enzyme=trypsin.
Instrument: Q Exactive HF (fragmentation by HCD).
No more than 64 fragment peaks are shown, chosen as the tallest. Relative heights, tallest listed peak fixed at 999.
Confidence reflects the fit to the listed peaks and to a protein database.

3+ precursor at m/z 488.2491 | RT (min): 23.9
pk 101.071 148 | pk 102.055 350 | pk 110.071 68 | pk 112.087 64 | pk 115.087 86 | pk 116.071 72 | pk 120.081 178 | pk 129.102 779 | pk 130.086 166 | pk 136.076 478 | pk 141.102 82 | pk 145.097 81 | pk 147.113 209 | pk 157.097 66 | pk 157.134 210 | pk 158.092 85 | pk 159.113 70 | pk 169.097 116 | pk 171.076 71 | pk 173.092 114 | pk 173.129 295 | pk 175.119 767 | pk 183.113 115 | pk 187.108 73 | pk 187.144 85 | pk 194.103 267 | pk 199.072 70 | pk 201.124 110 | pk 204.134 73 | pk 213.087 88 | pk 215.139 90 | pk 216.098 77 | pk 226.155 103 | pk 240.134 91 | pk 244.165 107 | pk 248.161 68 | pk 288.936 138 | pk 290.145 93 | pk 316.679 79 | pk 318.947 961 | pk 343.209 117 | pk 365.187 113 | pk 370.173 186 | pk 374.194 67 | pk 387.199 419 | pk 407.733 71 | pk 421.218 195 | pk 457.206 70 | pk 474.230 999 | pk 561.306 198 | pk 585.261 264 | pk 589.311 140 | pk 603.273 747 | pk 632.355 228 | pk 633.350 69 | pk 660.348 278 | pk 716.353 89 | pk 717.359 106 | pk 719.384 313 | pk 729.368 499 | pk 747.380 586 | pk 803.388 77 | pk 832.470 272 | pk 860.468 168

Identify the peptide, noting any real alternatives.
YTRPAASLESPDR
Estimated probability: 99%
Other contenders: none

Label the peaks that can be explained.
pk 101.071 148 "?" | pk 102.055 350 "immonium E" | pk 110.071 68 "?" | pk 112.087 64 "immonium R-NH3" | pk 115.087 86 "?" | pk 116.071 72 "?" | pk 120.081 178 "?" | pk 129.102 779 "?" | pk 130.086 166 "?" | pk 136.076 478 "immonium Y" | pk 141.102 82 "internal PA-CO" | pk 145.097 81 "?" | pk 147.113 209 "?" | pk 157.097 66 "?" | pk 157.134 210 "?" | pk 158.092 85 "y1-NH3" | pk 159.113 70 "?" | pk 169.097 116 "internal PA" | pk 171.076 71 "?" | pk 173.092 114 "?" | pk 173.129 295 "internal SL-CO" | pk 175.119 767 "y1" | pk 183.113 115 "internal SL-H2O" | pk 187.108 73 "?" | pk 187.144 85 "?" | pk 194.103 267 "y3(2+)" | pk 199.072 70 "?" | pk 201.124 110 "internal SL" | pk 204.134 73 "?" | pk 213.087 88 "internal PD" | pk 215.139 90 "?" | pk 216.098 77 "?" | pk 226.155 103 "?" | pk 240.134 91 "internal PAA" | pk 244.165 107 "?" | pk 248.161 68 "?" | pk 288.936 138 "?" | pk 290.145 93 "y2" | pk 316.679 79 "?" | pk 318.947 961 "?" | pk 343.209 117 "?" | pk 365.187 113 "b7-H2O(2+)" | pk 370.173 186 "y3-NH3" | pk 374.194 67 "b7(2+)" | pk 387.199 419 "y3" | pk 407.733 71 "?" | pk 421.218 195 "b3" | pk 457.206 70 "y4-NH3" | pk 474.230 999 "y4" | pk 561.306 198 "?" | pk 585.261 264 "y5-H2O" | pk 589.311 140 "b5" | pk 603.273 747 "y5" | pk 632.355 228 "a6" | pk 633.350 69 "?" | pk 660.348 278 "b6" | pk 716.353 89 "y6" | pk 717.359 106 "?" | pk 719.384 313 "a7" | pk 729.368 499 "b7-H2O" | pk 747.380 586 "b7" | pk 803.388 77 "y7" | pk 832.470 272 "a8" | pk 860.468 168 "b8"

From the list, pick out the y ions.
y1, y2, y3, y4, y5, y6 and y7.